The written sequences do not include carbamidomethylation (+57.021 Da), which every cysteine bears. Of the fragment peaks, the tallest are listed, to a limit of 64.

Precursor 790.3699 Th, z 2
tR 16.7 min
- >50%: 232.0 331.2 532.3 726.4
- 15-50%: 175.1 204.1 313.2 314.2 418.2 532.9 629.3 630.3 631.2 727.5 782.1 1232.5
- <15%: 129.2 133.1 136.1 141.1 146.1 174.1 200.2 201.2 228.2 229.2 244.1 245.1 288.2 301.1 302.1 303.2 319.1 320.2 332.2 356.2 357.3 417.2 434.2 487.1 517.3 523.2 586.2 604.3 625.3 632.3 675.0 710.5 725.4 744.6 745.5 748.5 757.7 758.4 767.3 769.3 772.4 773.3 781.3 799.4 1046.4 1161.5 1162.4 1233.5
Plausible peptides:
  CAVADSCAVSIDRR, 99%
Modifications: only the fixed ones
Chemical formula: C61H106N22O23S2
Calculated monoisotopic mass: 1578.7243 Da
Precursor mass error: +0.6 ppm
Explained intensity: 48%
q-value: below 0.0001
From protein: Uncharacterized protein YgeY (ygeY, P65809)
Precursor neutral mass: 1578.725 Da
Assignments:
133.1  a1
175.1  y1
204.1  a2
232.0  b2
303.2  a3
313.2  b3-H2O or y2-H2O
331.2  y2 or b3
517.3  b5
523.2  y9-H2O 2+
532.3  y9 2+
586.2  b6-H2O
604.3  b6
625.3  y11 2+
629.3  y5-NH3
675.0  y12 2+
710.5  y13 2+
745.5  y6
781.3  precursor-H2O 2+
799.4  y7-NH3
1046.4  y9-NH3
1161.5  y10-NH3
1162.4  y10-NH3 isotope
1232.5  y11-NH3 or b12-NH3

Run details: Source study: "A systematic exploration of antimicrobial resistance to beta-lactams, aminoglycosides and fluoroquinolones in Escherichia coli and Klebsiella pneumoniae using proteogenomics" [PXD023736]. Species of origin: Escherichia coli. Overnight Mueller-Hinton II broth cultures pelleted; lysis in deoxycholate buffer with heat and sonication, reduction, alkylation, acetone precipitation, trypsin digestion; nano-LC C18 90-min gradient, Orbitrap Fusion Lumos DDA, HCD with ion trap MS/MS. Experimental condition: material: cell pellet; medium: Mueller-Hinton II broth; time: overnight culture. enzyme=trypsin. Acquisition: HCD on Orbitrap Fusion Lumos. Low-resolution MS/MS; allow 0.5 m/z on fragment masses.